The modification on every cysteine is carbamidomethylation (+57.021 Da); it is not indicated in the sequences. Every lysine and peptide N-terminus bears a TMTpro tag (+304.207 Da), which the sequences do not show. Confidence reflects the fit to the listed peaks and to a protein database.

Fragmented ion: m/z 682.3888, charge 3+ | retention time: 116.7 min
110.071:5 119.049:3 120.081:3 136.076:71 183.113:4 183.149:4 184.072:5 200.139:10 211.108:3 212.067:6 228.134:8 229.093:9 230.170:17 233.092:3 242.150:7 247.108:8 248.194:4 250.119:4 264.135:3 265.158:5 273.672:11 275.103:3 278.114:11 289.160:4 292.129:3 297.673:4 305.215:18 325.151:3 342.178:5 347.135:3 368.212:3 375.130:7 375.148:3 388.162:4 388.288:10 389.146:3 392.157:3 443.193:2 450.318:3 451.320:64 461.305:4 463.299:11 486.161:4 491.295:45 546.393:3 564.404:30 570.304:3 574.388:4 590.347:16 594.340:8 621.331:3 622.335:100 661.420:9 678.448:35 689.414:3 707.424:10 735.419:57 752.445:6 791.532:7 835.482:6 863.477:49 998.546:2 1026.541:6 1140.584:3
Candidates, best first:
* WMIQYNNLNLK | 0.99
Modified residues: only the fixed ones
Precursor mass error: +1.0 ppm
Protein match: C-1-tetrahydrofolate synthase, cytoplasmic (MTHFD1, P11586)
Protein positions: 303-313
Species: Homo sapiens
Measured neutral mass: 2044.145 Da
Ions assigned:
y1	451.320
y2	564.404
y3	678.448
y4	791.532
b1	491.295
b2	622.335
b3	735.419
b4	863.477
b5	1026.541
b6	1140.584
y2-H2O	546.393
y3-NH3	661.420
a1	463.299
a2	594.340
a3	707.424
a4	835.482
a5	998.546
int NL-CO	200.139
int NL	228.134
int NN	229.093
int IQ	242.150
int YN-CO	250.119
int QY-CO	264.135
int YN	278.114
int QY	292.129
int NNL	342.178
int YNN	392.157
Imm-Y	136.076
tag ion	305.215

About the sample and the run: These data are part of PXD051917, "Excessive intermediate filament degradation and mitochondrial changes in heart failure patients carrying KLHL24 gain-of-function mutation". Species of origin: Homo sapiens. Digestion enzyme: trypsin. The mass spectrometer used was Orbitrap Exploris 480, with HCD as the fragmentation method.